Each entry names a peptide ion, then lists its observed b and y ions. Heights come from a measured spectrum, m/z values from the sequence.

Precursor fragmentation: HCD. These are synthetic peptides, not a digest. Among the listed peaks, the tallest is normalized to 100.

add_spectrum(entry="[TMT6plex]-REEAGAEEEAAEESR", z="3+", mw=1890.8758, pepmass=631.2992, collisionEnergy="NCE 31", data=[(175.1190, 15, "y1"), (193.6393, 2, "b1^2"), (258.1606, 7, "b2^2"), (262.1510, 91, "y2"), (296.1403, 1, "y5^2"), (322.6819, 26, "b3^2"), (331.6588, 2, "y6^2"), (358.2004, 8, "b4^2"), (386.2713, 1, "b1"), (386.7112, 10, "b5^2"), (391.1936, 27, "y3"), (422.2297, 19, "b6^2"), (486.7510, 64, "b7^2"), (520.2361, 22, "y4"), (551.2723, 64, "b8^2"), (591.2733, 45, "y5"), (615.7936, 96, "b9^2"), (644.3565, 2, "b3"), (651.3122, 59, "b10^2"), (662.3104, 60, "y6"), (686.8307, 40, "b11^2"), (751.3521, 57, "b12^2"), (772.4151, 4, "b5"), (791.3530, 40, "y7"), (815.8734, 100, "b13^2"), (843.4522, 8, "b6"), (859.3893, 15, "b14^2"), (920.3956, 37, "y8"), (972.4948, 9, "b7"), (1049.4382, 11, "y9"), (1101.5374, 5, "b8"), (1120.4753, 3, "y10"), (1177.4967, 5, "y11"), (1230.5800, 4, "b9"), (1248.5338, 9, "y12"), (1372.6542, 2, "b11"), (1377.5764, 4, "y13"), (1501.6968, 1, "b12")])

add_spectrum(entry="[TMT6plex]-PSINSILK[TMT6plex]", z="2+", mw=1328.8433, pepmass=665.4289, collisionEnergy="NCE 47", data=[(327.2230, 6, "b1"), (376.2757, 87, "y1"), (414.2550, 100, "b2"), (489.3598, 52, "y2"), (527.3391, 25, "b3"), (602.4438, 10, "y3"), (641.3820, 42, "b4"), (689.4759, 12, "y4"), (728.4140, 41, "b5"), (803.5188, 11, "y5"), (841.4981, 11, "b6"), (916.6029, 3, "y6"), (954.5822, 3, "b7"), (1003.6349, 2, "y7")])

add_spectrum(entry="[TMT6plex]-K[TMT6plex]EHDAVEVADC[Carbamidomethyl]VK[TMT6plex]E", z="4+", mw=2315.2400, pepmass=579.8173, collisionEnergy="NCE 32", data=[(148.0604, 6, "y1"), (323.5237, 4, "b4^3"), (347.2027, 9, "b5^3"), (358.7390, 1, "b2^2"), (380.2256, 4, "b6^3"), (382.7123, 3, "y4^2"), (423.2397, 27, "b7^3"), (427.2684, 3, "b3^2"), (456.2625, 8, "b8^3"), (479.9416, 1, "b9^3"), (484.7819, 20, "b4^2"), (505.3183, 81, "y2"), (518.2839, 5, "b10^3"), (520.3005, 24, "b5^2"), (569.8347, 28, "b6^2"), (604.3867, 19, "y3"), (634.3560, 100, "b7^2"), (683.8902, 37, "b8^2"), (719.4088, 15, "b9^2"), (723.7362, 3, "b13^3"), (764.4174, 8, "y4"), (776.9222, 26, "b10^2"), (856.9376, 3, "b11^2"), (879.4443, 8, "y5"), (950.4814, 2, "y6")])

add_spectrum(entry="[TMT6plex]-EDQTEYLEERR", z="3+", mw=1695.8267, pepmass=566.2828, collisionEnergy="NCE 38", data=[(166.1137, 77, "y2^2"), (175.1190, 100, "y1"), (230.6350, 23, "y3^2"), (331.2201, 15, "y2"), (351.6983, 8, "y5^2"), (359.2128, 14, "b1"), (433.2299, 42, "y6^2"), (460.2627, 6, "y3"), (474.2397, 45, "b2"), (497.7513, 8, "y7^2"), (548.2751, 7, "y8^2"), (589.3052, 14, "y4"), (602.2983, 39, "b3"), (612.3044, 35, "y9^2"), (669.8179, 8, "y10^2"), (702.3893, 12, "y5"), (703.3460, 30, "b4"), (761.8648, 24, "b10^2"), (832.3886, 54, "b5"), (865.4526, 9, "y6"), (994.4952, 5, "y7"), (995.4519, 17, "b6")])

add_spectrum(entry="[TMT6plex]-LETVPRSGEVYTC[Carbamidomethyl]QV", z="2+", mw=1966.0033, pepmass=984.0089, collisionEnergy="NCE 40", data=[(246.1448, 13, "y2"), (343.2543, 49, "b1"), (406.1755, 11, "y3"), (472.2969, 65, "b2"), (535.3138, 4, "b8^2"), (573.3445, 71, "b3"), (599.8351, 40, "b9^2"), (649.3693, 10, "b10^2"), (672.4130, 100, "b4"), (730.9009, 9, "b11^2"), (781.4248, 7, "b12^2"), (861.4401, 4, "b13^2"), (925.4694, 3, "b14^2"), (1198.6630, 14, "b9"), (1295.6049, 17, "y11"), (1297.7313, 4, "b10"), (1394.6732, 7, "y12"), (1495.7209, 9, "y13"), (1624.7635, 5, "y14")])

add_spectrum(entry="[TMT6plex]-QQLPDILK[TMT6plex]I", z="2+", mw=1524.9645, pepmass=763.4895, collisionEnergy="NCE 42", data=[(358.2288, 64, "b1"), (486.2874, 100, "b2"), (489.3598, 28, "y2"), (599.3714, 38, "b3"), (602.4438, 19, "y3"), (697.9422, 3, "b8^2"), (715.5280, 17, "y4"), (811.4511, 26, "b5"), (830.5549, 3, "y5"), (924.5352, 7, "b6"), (927.6076, 26, "y6"), (1037.6193, 5, "b7"), (1040.6917, 4, "y7"), (1168.7502, 2, "y8")])

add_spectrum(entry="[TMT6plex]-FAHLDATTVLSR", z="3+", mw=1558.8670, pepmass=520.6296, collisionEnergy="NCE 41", data=[(175.1190, 15, "y1"), (262.1510, 5, "y2"), (293.1710, 41, "b3^2"), (349.7130, 5, "b4^2"), (375.2350, 10, "y3"), (377.2386, 26, "b1"), (407.2265, 59, "b5^2"), (442.7450, 8, "b6^2"), (448.2757, 100, "b2"), (474.3035, 11, "y4"), (575.3511, 17, "y5"), (585.3347, 38, "b3"), (676.3988, 13, "y6"), (747.4359, 18, "y7"), (813.4457, 2, "b5"), (862.4629, 18, "y8"), (975.5469, 4, "y9")])

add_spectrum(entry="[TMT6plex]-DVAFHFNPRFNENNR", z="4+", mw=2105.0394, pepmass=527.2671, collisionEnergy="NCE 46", data=[(175.1190, 17, "y1"), (289.1619, 4, "y2"), (345.1971, 68, "b1"), (400.2186, 7, "b5^2"), (403.2048, 11, "y3"), (444.2656, 72, "b2"), (473.7528, 2, "b6^2"), (475.2336, 1, "y7^2"), (482.2325, 3, "y11^3"), (515.3027, 100, "b3"), (523.7599, 17, "y8^2"), (530.7743, 2, "b7^2"), (532.2474, 5, "y4"), (580.7814, 12, "y9^2"), (646.2903, 11, "y5"), (654.3156, 29, "y10^2"), (662.3711, 43, "b4"), (722.8451, 5, "y11^2"), (793.3588, 16, "y6"), (796.3793, 2, "y12^2"), (799.4300, 2, "b5"), (831.8978, 1, "y13^2")])

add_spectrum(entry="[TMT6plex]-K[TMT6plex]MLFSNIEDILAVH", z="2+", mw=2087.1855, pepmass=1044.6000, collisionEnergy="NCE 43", data=[(156.0768, 65, "y1"), (255.1452, 13, "y2"), (326.1823, 5, "y3"), (439.2664, 3, "y4"), (587.4281, 15, "b1"), (646.8937, 13, "b7^2"), (711.4150, 11, "b8^2"), (718.4686, 10, "b2"), (768.9285, 100, "b9^2"), (825.4705, 3, "b10^2"), (831.5527, 9, "b3"), (978.6211, 6, "b4"), (1065.6531, 4, "b5"), (1179.6960, 11, "b6"), (1421.8226, 2, "b8"), (1536.8496, 9, "b9")])

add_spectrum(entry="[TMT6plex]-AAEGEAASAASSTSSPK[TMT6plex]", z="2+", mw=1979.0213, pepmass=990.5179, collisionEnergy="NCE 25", data=[(301.2073, 18, "b1"), (372.2444, 15, "b2"), (376.2757, 6, "y1"), (473.3285, 100, "y2"), (501.2870, 40, "b3"), (558.3085, 6, "b4"), (560.3605, 23, "y3"), (647.3926, 16, "y4"), (687.3511, 31, "b5"), (748.4402, 11, "y5"), (758.3882, 23, "b6"), (829.4253, 35, "b7"), (835.4723, 15, "y6"), (840.4179, 3, "y16^2"), (916.4573, 17, "b8"), (922.5043, 29, "y7"), (987.4944, 23, "b9"), (993.5414, 25, "y8"), (1058.5316, 20, "b10"), (1064.5785, 14, "y9"), (1145.5636, 6, "b11"), (1151.6106, 18, "y10"), (1222.6477, 12, "y11"), (1232.5956, 5, "b12"), (1293.6848, 10, "y12"), (1333.6433, 3, "b13"), (1420.6753, 4, "b14"), (1479.7488, 6, "y14"), (1507.7074, 14, "b15")])

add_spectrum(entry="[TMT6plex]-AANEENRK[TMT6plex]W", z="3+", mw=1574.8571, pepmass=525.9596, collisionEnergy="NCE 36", data=[(205.0972, 9, "y1"), (301.2073, 23, "b1"), (359.7317, 4, "y3^2"), (372.2444, 24, "b2"), (416.7532, 100, "y4^2"), (481.2745, 40, "y5^2"), (486.2874, 54, "b3"), (507.7619, 23, "b7^2"), (545.7958, 7, "y6^2"), (562.3550, 53, "y2"), (602.8173, 8, "y7^2"), (615.3300, 84, "b4"), (638.3358, 26, "y8^2"), (744.3726, 70, "b5"), (858.4155, 10, "b6"), (961.5417, 3, "y5"), (1014.5166, 3, "b7")])

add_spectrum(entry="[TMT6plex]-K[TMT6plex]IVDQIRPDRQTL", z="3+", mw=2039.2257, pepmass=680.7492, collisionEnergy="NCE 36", data=[(132.1019, 4, "y1"), (233.1496, 4, "y2"), (294.2177, 5, "b1^2"), (350.7597, 9, "b2^2"), (400.2939, 9, "b3^2"), (443.2487, 4, "y7^2"), (457.8074, 43, "b4^2"), (499.7907, 2, "y8^2"), (517.3093, 39, "y4"), (521.8367, 12, "b5^2"), (563.8200, 100, "y9^2"), (578.3787, 7, "b6^2"), (587.4281, 9, "b1"), (656.4293, 12, "b7^2"), (700.5121, 4, "b2"), (704.9557, 2, "b8^2"), (727.4097, 4, "y12^2"), (729.3890, 18, "y6"), (762.4691, 34, "b9^2"), (799.5806, 2, "b3"), (840.5197, 2, "b10^2"), (914.6075, 43, "b4"), (1126.6327, 5, "y9")])